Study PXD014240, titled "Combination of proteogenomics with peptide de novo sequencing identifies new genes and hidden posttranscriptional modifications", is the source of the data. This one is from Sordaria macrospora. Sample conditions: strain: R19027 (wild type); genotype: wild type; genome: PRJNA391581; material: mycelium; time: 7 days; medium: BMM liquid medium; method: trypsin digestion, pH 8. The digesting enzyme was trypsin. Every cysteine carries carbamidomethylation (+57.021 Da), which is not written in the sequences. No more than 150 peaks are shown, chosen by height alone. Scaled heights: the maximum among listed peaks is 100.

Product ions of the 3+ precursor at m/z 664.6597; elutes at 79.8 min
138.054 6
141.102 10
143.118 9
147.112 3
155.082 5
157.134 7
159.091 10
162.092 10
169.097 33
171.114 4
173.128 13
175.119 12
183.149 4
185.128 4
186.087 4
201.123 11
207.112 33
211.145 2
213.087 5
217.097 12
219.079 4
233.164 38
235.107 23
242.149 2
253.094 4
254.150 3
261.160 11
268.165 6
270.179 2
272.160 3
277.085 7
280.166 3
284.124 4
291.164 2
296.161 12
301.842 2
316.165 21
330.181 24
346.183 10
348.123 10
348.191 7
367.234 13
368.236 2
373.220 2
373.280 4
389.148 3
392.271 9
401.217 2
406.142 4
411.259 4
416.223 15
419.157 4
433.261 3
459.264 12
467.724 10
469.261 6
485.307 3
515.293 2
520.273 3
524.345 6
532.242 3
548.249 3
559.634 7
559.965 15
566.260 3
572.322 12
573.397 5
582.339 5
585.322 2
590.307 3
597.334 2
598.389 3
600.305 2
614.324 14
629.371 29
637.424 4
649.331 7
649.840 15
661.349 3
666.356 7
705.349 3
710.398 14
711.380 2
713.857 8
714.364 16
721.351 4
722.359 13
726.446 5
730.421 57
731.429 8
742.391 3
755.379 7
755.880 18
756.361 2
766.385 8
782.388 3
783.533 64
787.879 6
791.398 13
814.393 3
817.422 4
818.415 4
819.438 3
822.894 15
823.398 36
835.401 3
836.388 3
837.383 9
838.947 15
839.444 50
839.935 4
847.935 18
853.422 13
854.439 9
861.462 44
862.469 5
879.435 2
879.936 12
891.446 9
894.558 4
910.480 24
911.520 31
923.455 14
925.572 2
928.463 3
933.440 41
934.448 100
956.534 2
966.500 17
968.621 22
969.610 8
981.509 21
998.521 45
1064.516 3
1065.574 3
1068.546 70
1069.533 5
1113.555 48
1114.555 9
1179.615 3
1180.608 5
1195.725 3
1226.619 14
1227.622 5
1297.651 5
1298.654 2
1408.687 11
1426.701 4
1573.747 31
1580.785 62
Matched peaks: 175.119 y1 +R | 346.183 y3 +GN | 459.264 y4 +L | 629.371 y6 +GL | 730.421 y7 +T | 861.462 y8 +M | 998.521 y9 +H | 1113.555 y10 +D | 1226.619 y11 +I | 1297.651 y12 +A | 649.331 y12^2+ | 1426.701 y13 +E | 713.857 y13^2+ | 1573.747 y14 +M[Oxidation] | 822.894 y15^2+ +A | 235.107 b2 +FS | 348.191 b3 +L | 566.260 b5 +AM[Oxidation] | 879.435 b8 +EAI | 981.509 y9-NH3 | 1408.687 y13-H2O | 705.349 y13-NH3^2+ | 1580.785 y15-CH4SO | 814.393 y15-NH3^2+ | 217.097 b2-H2O | 330.181 b3-H2O | 401.217 b4-H2O | 548.249 b5-H2O | 207.112 a2 | 254.150 int SLA-H2O | 272.160 int SLA | 348.123 int AM[Oxidation]E | 419.157 int AM[Oxidation]EA | 731.429 y7 isotope | 862.469 y8 isotope | 1114.555 y10 isotope | 1227.622 y11 isotope | 1298.654 y12 isotope
Putative peptide: FSLAM[Oxidation]EAIDHMTGLLGNR
Estimated confidence: near certain, 99%
Also possible: nothing close
PTMs: oxidation on M5; Molecular formula: C85H138N24O27S2; Error: -1.6 ppm; Source protein: Phosphoketolase (SMACR_06396, A0A8S8ZI62); Position in protein: 756-773; Protein's organism: Sordaria macrospora